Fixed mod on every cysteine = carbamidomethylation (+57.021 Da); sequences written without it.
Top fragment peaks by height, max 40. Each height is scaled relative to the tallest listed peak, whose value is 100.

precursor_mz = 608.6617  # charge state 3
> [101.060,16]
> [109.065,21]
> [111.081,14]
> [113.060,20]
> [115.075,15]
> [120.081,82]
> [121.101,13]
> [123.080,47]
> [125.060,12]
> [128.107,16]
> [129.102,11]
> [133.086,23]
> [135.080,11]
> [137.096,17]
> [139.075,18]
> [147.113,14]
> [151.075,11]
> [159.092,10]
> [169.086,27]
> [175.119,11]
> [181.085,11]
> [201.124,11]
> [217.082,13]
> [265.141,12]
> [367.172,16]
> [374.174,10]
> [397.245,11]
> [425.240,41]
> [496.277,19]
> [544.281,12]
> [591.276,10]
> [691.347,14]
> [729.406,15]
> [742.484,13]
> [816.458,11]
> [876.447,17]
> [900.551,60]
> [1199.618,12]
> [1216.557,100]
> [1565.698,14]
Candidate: [+42.0106]-LAM[+15.9949]VAFLGFAVQAAATGK
ID confidence: 35%
Peak assignments:
> [101.060,16] "none"
> [109.065,21] "none"
> [111.081,14] "none"
> [113.060,20] "none"
> [115.075,15] "none"
> [120.081,82] "imm F"
> [121.101,13] "none"
> [123.080,47] "none"
> [125.060,12] "none"
> [128.107,16] "a1"
> [129.102,11] "y1-18"
> [133.086,23] "none"
> [135.080,11] "none"
> [137.096,17] "none"
> [139.075,18] "none"
> [147.113,14] "y1"
> [151.075,11] "none"
> [159.092,10] "none"
> [169.086,27] "none"
> [175.119,11] "none"
> [181.085,11] "none"
> [201.124,11] "none"
> [217.082,13] "none"
> [265.141,12] "none"
> [367.172,16] "none"
> [374.174,10] "b3"
> [397.245,11] "none"
> [425.240,41] "none"
> [496.277,19] "none"
> [544.281,12] "b5"
> [591.276,10] "none"
> [691.347,14] "b6"
> [729.406,15] "none"
> [742.484,13] "none"
> [816.458,11] "y9"
> [876.447,17] "none"
> [900.551,60] "none"
> [1199.618,12] "none"
> [1216.557,100] "none"
> [1565.698,14] "none"

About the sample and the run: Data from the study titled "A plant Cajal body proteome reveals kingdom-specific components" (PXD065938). Species sampled: Nicotiana benthamiana. Experimental condition: material: leaf nuclear fractions and isolated Cajal bodies; extract: fluorescence-activated sorted nuclei and particles, crosslink reversed; method: label-free, Orbitrap Exploris 480, top20 HCD; pooled peak list. The sample was digested using trypsin. Fragment m/z values are singly charged equivalents where a charge could be assigned, and as recorded otherwise.